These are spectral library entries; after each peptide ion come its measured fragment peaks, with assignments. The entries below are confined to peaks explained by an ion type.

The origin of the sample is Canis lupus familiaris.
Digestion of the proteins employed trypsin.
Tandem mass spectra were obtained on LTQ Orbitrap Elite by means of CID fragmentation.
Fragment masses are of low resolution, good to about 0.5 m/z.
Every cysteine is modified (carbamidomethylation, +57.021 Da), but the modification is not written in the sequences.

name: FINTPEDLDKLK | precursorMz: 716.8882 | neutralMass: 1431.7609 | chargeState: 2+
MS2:
957.5  100% = y8
587.0  44% = y10^2
578.0  41% = y10-H2O^2
958.5  33% = y8+i
1172.6  28% = y10
707.7  26% = precursor-H2O^2
1058.6  13% = y9
233.1  13% = a2
643.6  12% = y11^2
476.3  10% = b4
1059.6  9% = y9+i
479.5  9% = y8^2
388.4  7% = y3
375.3  7% = b3
616.5  7% = y5
1154.6  6% = y10-H2O
458.2  5% = b4-H2O
1286.7  5% = b11
731.5  5% = y6
939.6  4% = y8-H2O
817.4  4% = b7
1287.7  4% = b11+i
Confidence in the match: almost certain